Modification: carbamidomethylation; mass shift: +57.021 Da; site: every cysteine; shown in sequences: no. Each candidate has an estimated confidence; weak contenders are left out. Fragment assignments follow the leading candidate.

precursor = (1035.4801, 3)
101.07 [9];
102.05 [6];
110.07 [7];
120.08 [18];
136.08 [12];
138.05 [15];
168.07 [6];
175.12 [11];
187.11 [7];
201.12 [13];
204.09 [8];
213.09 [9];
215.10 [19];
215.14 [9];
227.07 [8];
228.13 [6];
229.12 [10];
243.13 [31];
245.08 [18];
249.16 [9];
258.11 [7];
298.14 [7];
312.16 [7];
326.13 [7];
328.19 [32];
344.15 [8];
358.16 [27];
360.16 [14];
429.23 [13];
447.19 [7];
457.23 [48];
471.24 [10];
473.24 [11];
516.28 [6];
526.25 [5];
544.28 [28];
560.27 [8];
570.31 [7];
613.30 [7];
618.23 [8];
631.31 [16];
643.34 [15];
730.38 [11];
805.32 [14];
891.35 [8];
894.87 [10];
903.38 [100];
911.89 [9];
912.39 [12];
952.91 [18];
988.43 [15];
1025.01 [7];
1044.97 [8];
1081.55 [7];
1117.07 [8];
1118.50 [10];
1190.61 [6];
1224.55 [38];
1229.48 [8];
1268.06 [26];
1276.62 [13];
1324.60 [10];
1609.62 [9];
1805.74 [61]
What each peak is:
| m/z | ion |
|---|---|
| 175.12 | y1 |
| 618.23 | y5 |
| 891.35 | y7 |
| 1229.48 | y10 |
| 1609.62 | y14 |
| 805.32 | y14^2 |
| 1805.74 | y16 |
| 903.38 | y16^2 |
| 952.91 | y17^2 |
| 988.43 | y18^2 |
| 1044.97 | y19^2 |
| 1118.50 | y20^2 |
| 1224.55 | y22^2 |
| 1268.06 | y23^2 |
| 1324.60 | y24^2 |
| 215.10 | b2 |
| 328.19 | b3 |
| 457.23 | b4 |
| 570.31 | b5 |
| 894.87 | y16-NH3^2 |
| 187.11 | a2 |
| 429.23 | a4 |
| 201.12 | internal-IS |
| 213.09 | internal-PD |
| 215.14 | internal-LE-CO |
| 227.07 | internal-N(-17.03)E |
| 229.12 | internal-DL |
| 243.13 | internal-LE |
| 358.16 | internal-DLE |
| 360.16 | internal-PDF |
| 447.19 | internal-SPDF |
| 471.24 | internal-DLEI |
| 473.24 | internal-PDFL |
| 544.28 | internal-PDFLA |
| 643.34 | internal-PDFLAV |
| 102.05 | immonium E |
| 110.07 | immonium H |
| 120.08 | immonium F |
Plausible peptides:
#1 VDLEISPDFLAVPVGGHENSHCICGN(-17.03)ER | moderate, 70%
Neutral mass: 3103.418 Da

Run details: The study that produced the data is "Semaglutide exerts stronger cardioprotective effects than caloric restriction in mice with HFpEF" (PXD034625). Sample species: Mus musculus. Recorded for this sample: material: blood plasma. For digestion, trypsin was used. Acquired with HCD fragmentation.